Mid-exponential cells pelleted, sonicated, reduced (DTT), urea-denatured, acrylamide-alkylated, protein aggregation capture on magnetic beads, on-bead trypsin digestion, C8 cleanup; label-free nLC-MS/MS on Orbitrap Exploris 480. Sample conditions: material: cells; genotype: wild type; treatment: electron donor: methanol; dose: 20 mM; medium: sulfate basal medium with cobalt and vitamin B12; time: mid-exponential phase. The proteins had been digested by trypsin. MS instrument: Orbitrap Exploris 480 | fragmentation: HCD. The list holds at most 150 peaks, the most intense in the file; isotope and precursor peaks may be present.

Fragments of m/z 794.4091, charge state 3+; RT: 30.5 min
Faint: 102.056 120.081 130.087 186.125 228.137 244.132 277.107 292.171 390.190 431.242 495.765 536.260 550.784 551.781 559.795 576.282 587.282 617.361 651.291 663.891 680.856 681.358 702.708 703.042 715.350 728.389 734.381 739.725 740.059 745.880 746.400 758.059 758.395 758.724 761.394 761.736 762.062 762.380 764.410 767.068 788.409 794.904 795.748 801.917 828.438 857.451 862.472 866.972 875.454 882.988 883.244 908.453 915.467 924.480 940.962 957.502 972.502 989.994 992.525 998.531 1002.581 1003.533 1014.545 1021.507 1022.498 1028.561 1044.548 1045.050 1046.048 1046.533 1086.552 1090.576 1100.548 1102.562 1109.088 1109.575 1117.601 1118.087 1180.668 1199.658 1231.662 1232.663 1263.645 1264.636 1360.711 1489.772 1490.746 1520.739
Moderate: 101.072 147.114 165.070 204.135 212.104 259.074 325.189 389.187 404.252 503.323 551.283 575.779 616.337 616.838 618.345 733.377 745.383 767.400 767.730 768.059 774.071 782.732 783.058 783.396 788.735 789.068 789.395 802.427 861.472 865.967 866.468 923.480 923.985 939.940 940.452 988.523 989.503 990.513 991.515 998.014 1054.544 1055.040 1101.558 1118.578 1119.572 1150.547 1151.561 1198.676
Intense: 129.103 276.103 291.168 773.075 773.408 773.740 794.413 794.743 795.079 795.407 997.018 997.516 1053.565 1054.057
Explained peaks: 147.114 y1 +K, 204.135 y2 +G, 291.168 y3 +S, 404.252 y4 +I, 503.323 y5 +V, 618.345 y6 +D, 733.377 y7 +D, 861.472 y8 +K, 431.242 y8++, 990.513 y9 +E, 495.765 y9++, 1118.578 y10 +Q, 559.795 y10++, 1231.662 y11 +I, 616.337 y11++, 1360.711 y12 +E, 680.856 y12++, 745.383 y13++ +E, 801.917 y14++ +L, 865.967 y15++ +K, 923.480 y16++ +D, 997.018 y17++ +F, 1053.565 y18++ +L, 702.708 y18+++, 1117.601 y19++ +Q, 276.103 b2 +M(ox)Q, 389.187 b3 +L, 536.260 b4 +F, 651.291 b5 +D, 1021.507 b8 +KLE, 1150.547 b9 +E, 575.779 b9++, 1263.645 b10 +I, 1520.739 b12 +QE, 939.940 b15++ +KDD, 129.103 y1-H2O, 130.087 y1-NH3, 186.125 y2-H2O, 972.502 y9-H2O, 1101.558 y10-NH3, 550.784 y10-H2O++, 551.283 y10-NH3++, 857.451 y15-NH3++, 1044.548 y18-H2O++, 1109.088 y19-NH3++, 212.104 b2-CH4SO, 259.074 b2-NH3, 325.189 b3-CH4SO, 587.282 b5-CH4SO, 1086.552 b9-CH4SO, 773.075 prec-CH4SO+++, 788.409 prec-H2O+++, 788.735 prec-NH3+++, 244.132 int DK, 101.072 imm(Q), 102.056 imm(E), 120.081 imm(F), 277.107 b2 isotope, 292.171 y3 isotope, 390.190 b3 isotope, 551.781 y10-NH3++ isotope, 576.282 b9++ isotope, 616.838 y11++ isotope, 681.358 y12++ isotope, 703.042 y18+++ isotope, 734.381 y7 isotope, 745.880 y13++ isotope, 773.408 prec-CH4SO+++ isotope, 773.740 prec-CH4SO+++ 2nd isotope, 774.071 prec-CH4SO+++ 3rd isotope, 789.068 prec-NH3+++ isotope, 862.472 y8 isotope, 866.468 y15++ isotope, 866.972 y15++ 2nd isotope, 923.985 y16++ isotope, 924.480 y16++ 2nd isotope, 991.515 y9 isotope, 992.525 y9 2nd isotope, 997.516 y17++ isotope, 998.014 y17++ 2nd isotope, 1045.050 y18-H2O++ isotope, 1102.562 y10-NH3 isotope, 1119.572 y10 isotope, 1151.561 b9 isotope, 1232.663 y11 isotope
Best match: M(ox)QLFDKLEEIQEKDDVISGK
P(correct): 99%
Formula: C103H169N25O37S
Precursor mass error: +9.3 ppm
Matched intensity: 56%
Bonds covered: 19 of 19
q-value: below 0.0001
Source protein: Small ribosomal subunit protein bS1 (C3Y92_01540, A0A4P6HG13)